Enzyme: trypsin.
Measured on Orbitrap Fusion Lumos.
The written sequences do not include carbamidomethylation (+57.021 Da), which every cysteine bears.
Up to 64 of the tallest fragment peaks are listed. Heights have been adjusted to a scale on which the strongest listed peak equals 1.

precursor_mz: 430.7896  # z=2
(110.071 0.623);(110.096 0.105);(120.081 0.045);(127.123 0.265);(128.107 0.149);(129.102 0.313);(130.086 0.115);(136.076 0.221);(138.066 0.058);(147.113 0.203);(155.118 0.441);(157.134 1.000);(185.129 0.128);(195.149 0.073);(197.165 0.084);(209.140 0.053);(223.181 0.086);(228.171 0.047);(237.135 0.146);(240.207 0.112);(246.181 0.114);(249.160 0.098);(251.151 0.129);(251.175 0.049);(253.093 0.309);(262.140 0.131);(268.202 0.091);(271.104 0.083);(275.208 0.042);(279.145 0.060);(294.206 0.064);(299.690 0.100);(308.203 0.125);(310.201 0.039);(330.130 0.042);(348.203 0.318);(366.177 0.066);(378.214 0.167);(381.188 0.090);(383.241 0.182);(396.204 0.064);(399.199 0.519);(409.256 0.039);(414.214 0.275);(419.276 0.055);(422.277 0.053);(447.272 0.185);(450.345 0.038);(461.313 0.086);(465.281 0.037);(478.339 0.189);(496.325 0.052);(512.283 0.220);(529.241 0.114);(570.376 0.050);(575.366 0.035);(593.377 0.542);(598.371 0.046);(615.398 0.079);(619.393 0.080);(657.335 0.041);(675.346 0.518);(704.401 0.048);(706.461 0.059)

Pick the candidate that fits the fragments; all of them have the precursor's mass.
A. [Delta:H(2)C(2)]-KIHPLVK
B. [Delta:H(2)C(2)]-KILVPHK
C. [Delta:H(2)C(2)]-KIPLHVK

C. In terms of matched b and y ions, the counts are 8 for A, 5 for B and 11 for C.

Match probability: 90%
Interpreted peaks:
- 147.113: y1
- 246.181: y2
- 383.241: y3
- 496.325: y4
- 593.377: y5
- 706.461: y6
- 155.118: b1
- 268.202: b2
- 478.339: b4
- 615.398: b5
- 308.203: b5²⁺
- 129.102: y1-H2O
- 130.086: y1-NH3
- 228.171: y2-H2O
- 251.175: b2-NH3
- 461.313: b4-NH3
- 598.371: b5-NH3
- 299.690: b5-NH3²⁺
- 127.123: a1
- 240.207: a2
- 450.345: a4
- 422.277: parent-NH3²⁺
- 348.203: internal PLH
- 447.272: internal PLHV
- 110.071: H immonium